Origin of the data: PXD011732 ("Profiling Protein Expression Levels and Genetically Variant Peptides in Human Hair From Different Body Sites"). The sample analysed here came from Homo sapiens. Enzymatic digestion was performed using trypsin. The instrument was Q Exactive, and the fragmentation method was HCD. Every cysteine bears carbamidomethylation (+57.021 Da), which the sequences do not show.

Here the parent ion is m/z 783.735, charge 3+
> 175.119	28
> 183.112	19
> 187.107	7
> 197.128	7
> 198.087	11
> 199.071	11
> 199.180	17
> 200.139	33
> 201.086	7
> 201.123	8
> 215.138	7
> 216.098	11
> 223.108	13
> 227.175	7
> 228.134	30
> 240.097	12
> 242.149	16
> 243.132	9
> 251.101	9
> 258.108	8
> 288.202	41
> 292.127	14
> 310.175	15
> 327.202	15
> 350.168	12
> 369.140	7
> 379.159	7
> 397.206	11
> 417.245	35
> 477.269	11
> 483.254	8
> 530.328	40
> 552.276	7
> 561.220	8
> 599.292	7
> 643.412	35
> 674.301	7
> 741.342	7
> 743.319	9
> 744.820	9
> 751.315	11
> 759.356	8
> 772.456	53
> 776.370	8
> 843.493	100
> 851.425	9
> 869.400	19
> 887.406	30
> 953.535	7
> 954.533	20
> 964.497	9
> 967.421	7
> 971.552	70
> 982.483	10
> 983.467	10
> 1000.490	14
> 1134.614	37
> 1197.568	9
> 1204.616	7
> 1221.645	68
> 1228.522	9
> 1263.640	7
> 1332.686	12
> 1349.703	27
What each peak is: no assignments
Sequences that fit: no reliable match